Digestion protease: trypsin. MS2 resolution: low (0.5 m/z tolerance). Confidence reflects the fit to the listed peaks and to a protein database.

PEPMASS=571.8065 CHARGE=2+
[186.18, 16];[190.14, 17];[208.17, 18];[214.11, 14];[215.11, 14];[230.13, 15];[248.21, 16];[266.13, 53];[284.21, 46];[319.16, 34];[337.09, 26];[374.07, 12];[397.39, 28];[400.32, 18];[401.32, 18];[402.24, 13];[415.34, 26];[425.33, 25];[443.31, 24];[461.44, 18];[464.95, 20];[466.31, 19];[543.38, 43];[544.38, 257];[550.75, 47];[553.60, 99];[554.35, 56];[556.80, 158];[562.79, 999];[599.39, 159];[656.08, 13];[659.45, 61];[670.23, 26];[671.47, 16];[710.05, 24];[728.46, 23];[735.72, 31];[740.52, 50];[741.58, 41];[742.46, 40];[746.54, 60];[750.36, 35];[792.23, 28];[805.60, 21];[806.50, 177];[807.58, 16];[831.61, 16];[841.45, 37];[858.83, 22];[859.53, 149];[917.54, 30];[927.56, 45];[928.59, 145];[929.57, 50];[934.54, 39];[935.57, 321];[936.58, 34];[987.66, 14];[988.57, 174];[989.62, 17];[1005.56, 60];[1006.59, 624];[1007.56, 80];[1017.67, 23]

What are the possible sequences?
K(+8)AEFDFIEK(+8) [99%]

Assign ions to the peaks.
[(562.79, "precursor-18^2"), (1006.59, "y8"), (935.57, "y7"), (544.38, "y4"), (806.50, "y6"), (988.57, "b8"), (599.39, "b5"), (859.53, "b7"), (1007.56, "y8 iso1"), (659.45, "y5"), (746.54, "b6"), (284.21, "y2"), (841.45, "b7-18"), (936.58, "y7 iso1"), (917.54, "y7-18"), (397.39, "y3"), (728.46, "b6-18"), (807.58, "y6 iso1")]